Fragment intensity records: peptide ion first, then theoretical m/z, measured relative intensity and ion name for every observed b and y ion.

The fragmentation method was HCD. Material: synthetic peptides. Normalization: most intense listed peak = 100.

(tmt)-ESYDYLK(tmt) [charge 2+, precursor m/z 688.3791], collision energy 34
359.213;42.0 [b1] 376.276;48.0 [y1] 446.245;17.0 [b2] 489.360;21.0 [y2] 609.308;13.0 [b3] 652.423;78.0 [y3]
724.335;100.0 [b4] 767.450;17.0 [y4] 887.398;29.0 [b5] 930.513;14.0 [y5] 1000.482;24.0 [b6] 1017.545;36.0 [y6]

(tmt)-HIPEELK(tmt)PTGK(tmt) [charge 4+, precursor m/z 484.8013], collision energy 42
184.118;3.0 [b1(2+)] 289.187;2.0 [b3(2+)] 316.202;3.0 [y4(2+)] 353.708;3.0 [b4(2+)] 367.229;100.0 [b1] 376.276;6.0 [y1]
418.229;2.0 [b5(2+)] 433.297;19.0 [y2] 480.313;42.0 [b2] 494.831;13.0 [y5(2+)] 534.345;17.0 [y3] 551.373;4.0 [y6(2+)]
615.895;4.0 [y7(2+)] 631.398;35.0 [y4] 680.416;3.0 [y8(2+)] 706.409;2.0 [b4] 728.942;1.0 [y9(2+)] 835.451;2.0 [b5]

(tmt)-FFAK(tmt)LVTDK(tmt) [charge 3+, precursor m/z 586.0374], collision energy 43
376.276;100.0 [y1] 377.239;41.0 [b1] 476.805;33.0 [b4(2+)] 491.303;16.0 [y2] 524.307;20.0 [b2] 533.347;26.0 [b5(2+)]
581.384;6.0 [y6(2+)] 582.881;15.0 [b6(2+)] 592.350;35.0 [y3] 595.344;13.0 [b3] 616.903;9.0 [y7(2+)] 633.405;3.0 [b7(2+)]
690.437;19.0 [y8(2+)] 690.918;26.0 [b8(2+)] 691.419;34.0 [y4] 804.503;15.0 [y5] 952.602;2.0 [b4] 1065.686;2.0 [b5]
1164.755;1.0 [b6]

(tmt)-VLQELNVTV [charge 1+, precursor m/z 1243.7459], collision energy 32
329.239;40.0 [b1] 442.323;37.0 [b2] 570.381;45.0 [b3] 699.424;96.0 [b4] 812.508;55.0 [b5] 926.551;100.0 [b6]
1025.619;48.0 [b7] 1126.667;15.0 [b8]

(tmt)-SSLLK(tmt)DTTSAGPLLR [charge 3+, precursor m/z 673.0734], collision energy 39
175.119;100.0 [y1] 288.203;10.0 [y2] 317.202;25.0 [b1] 404.234;20.0 [b2] 494.334;20.0 [b5(2+)] 498.340;5.0 [y4]
517.318;25.0 [b3] 551.847;95.0 [b6(2+)] 555.361;15.0 [y5] 602.371;15.0 [b7(2+)] 626.398;10.0 [y6] 630.402;20.0 [b4]
652.895;15.0 [b8(2+)] 694.409;10.0 [y11(2+)] 696.411;20.0 [b9(2+)] 713.430;15.0 [y7] 731.930;20.0 [b10(2+)] 750.951;15.0 [y12(2+)]
760.440;80.0 [b11(2+)] 807.493;5.0 [y13(2+)] 808.967;10.0 [b12(2+)] 814.478;10.0 [y8] 851.009;10.0 [y14(2+)] 865.509;15.0 [b13(2+)]
915.526;45.0 [y9] 922.051;15.0 [b14(2+)] 1030.553;15.0 [y10]

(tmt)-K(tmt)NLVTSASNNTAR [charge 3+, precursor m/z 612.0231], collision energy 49
175.119;85.0 [y1] 246.156;17.0 [y2] 294.218;30.0 [b1(2+)] 347.204;8.0 [y3] 351.239;100.0 [b2(2+)] 407.781;68.0 [b3(2+)]
457.315;39.0 [b4(2+)] 461.247;9.0 [y4] 507.839;29.0 [b5(2+)] 551.355;26.0 [b6(2+)] 575.290;5.0 [y5] 586.874;13.0 [b7(2+)]
587.428;5.0 [b1] 662.322;10.0 [y6] 687.411;4.0 [b9(2+)] 701.471;17.0 [b2] 733.359;9.0 [y7] 814.555;7.0 [b3]
820.391;13.0 [y8] 913.624;4.0 [b4] 921.438;20.0 [y9] 1020.507;8.0 [y10] 1133.591;3.0 [y11] 1247.634;3.0 [y12]

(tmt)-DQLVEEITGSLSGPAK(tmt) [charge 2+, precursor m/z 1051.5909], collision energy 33
345.197;69.0 [b1] 376.276;75.0 [y1] 447.313;3.0 [y2] 473.256;79.0 [b2] 544.366;61.0 [y3] 586.340;100.0 [b3]
601.387;88.0 [y4] 685.408;80.0 [b4] 688.419;76.0 [y5] 801.503;25.0 [y6] 814.451;61.0 [b5] 815.467;12.0 [y14(2+)]
888.535;17.0 [y7] 943.493;86.0 [b6] 945.557;43.0 [y8] 1046.604;58.0 [y9] 1056.578;44.0 [b7] 1157.625;17.0 [b8]
1159.688;26.0 [y10] 1214.647;8.0 [b9] 1288.731;18.0 [y11] 1301.679;14.0 [b10] 1414.763;5.0 [b11] 1417.774;24.0 [y12]
1501.795;9.0 [b12] 1516.842;16.0 [y13] 1558.816;6.0 [b13] 1629.926;5.0 [y14] 1726.906;2.0 [b15] 1757.985;3.0 [y15]

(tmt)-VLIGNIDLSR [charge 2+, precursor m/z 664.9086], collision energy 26
175.119;18.0 [y1] 262.151;3.0 [y2] 329.239;49.0 [b1] 375.235;100.0 [y3] 442.323;27.0 [b2] 555.407;29.0 [b3]
612.428;6.0 [b4] 717.389;3.0 [y6] 726.471;10.0 [b5] 774.410;27.0 [y7] 839.555;8.0 [b6] 887.495;29.0 [y8]
954.582;96.0 [b7] 1000.579;59.0 [y9] 1067.666;13.0 [b8] 1154.698;10.0 [b9]

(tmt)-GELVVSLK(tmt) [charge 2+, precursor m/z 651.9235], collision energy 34
287.192;15.0 [b1] 376.276;67.0 [y1] 416.234;73.0 [b2] 489.360;29.0 [y2] 529.318;78.0 [b3] 576.392;71.0 [y3]
628.387;100.0 [b4] 675.460;60.0 [y4] 727.455;63.0 [b5] 774.529;29.0 [y5] 814.487;38.0 [b6] 887.613;20.0 [y6]
927.571;14.0 [b7] 1016.655;5.0 [y7]

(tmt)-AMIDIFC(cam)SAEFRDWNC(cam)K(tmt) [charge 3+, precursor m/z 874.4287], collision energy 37
301.207;47.0 [b1] 376.276;20.0 [y1] 432.248;47.0 [b2] 536.306;16.0 [y2] 545.332;16.0 [b3] 554.282;1.0 [y6(2+)]
627.816;18.0 [y7(2+)] 650.349;16.0 [y3] 660.359;100.0 [b4] 692.337;1.0 [y8(2+)] 727.856;2.0 [y9(2+)] 771.372;3.0 [y10(2+)]
773.443;36.0 [b5] 835.915;1.0 [b12(2+)] 836.429;24.0 [y4] 851.387;4.0 [y11(2+)] 893.429;5.0 [b13(2+)] 920.511;17.0 [b6]
924.922;5.0 [y12(2+)] 951.456;14.0 [y5] 981.464;13.0 [y13(2+)] 1038.977;4.0 [y14(2+)] 1043.490;2.0 [b15(2+)] 1080.542;6.0 [b7]
1095.519;3.0 [y15(2+)] 1107.557;1.0 [y6] 1161.039;4.0 [y16(2+)] 1167.574;3.0 [b8] 1238.611;5.0 [b9] 1254.625;4.0 [y7]
1367.654;7.0 [b10] 1383.668;2.0 [y8] 1454.705;2.0 [y9] 1541.737;3.0 [y10] 1701.767;3.0 [y11] 1848.836;4.0 [y12]

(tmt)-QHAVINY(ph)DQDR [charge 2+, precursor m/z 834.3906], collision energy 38
175.119;98.0 [y1] 358.229;100.0 [b1] 418.204;76.0 [y3] 495.288;60.0 [b2] 566.325;70.0 [b3] 665.393;61.0 [b4]
778.477;17.0 [b5] 890.304;15.0 [y6] 892.520;9.0 [b6] 1003.388;30.0 [y7] 1102.456;27.0 [y8] 1173.494;38.0 [y9]
1250.577;15.0 [b8] 1310.552;39.0 [y10]